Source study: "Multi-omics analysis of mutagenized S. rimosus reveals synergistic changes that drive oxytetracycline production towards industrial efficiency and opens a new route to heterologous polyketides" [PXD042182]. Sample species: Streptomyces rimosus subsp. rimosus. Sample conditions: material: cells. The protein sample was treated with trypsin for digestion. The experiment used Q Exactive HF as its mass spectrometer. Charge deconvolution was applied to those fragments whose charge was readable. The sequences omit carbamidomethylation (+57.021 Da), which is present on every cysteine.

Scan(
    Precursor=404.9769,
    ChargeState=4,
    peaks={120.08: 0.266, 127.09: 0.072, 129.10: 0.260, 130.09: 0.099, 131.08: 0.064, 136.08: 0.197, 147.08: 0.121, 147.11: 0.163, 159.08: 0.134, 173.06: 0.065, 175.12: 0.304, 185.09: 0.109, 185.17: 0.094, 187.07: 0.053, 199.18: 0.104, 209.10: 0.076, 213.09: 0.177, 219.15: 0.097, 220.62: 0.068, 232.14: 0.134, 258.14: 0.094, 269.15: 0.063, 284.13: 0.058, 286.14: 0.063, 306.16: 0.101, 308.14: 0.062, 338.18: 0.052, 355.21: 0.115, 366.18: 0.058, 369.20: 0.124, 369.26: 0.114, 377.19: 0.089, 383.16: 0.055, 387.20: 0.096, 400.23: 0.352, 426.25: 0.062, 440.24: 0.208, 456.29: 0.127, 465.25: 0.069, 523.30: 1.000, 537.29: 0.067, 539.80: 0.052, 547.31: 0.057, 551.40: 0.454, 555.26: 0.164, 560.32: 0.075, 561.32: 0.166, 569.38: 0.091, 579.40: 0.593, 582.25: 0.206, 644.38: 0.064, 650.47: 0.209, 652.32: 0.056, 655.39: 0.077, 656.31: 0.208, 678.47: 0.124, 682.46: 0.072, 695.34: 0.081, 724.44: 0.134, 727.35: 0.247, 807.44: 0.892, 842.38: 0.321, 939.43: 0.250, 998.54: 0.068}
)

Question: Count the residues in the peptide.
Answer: Length: 15 residues.

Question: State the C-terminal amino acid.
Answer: That is arginine (R).

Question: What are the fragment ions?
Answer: 175.12 [y(1)], 232.14 [y(2)], 369.20 [y(3)], 440.24 [y(4)], 220.62 [y(4)++], 555.26 [y(5)], 656.31 [y(6)], 727.35 [y(7)], 842.38 [y(8)], 939.43 [y(9)], 369.26 [b(3)], 579.40 [b(5)], 678.47 [b(6)], 185.17 [a(2)], 551.40 [a(5)], 650.47 [a(6)], 284.13 [internal PDA]

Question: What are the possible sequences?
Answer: VLRPLVPDATDAHGR
Certainty: 99%

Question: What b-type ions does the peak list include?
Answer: b3, b5 and b6.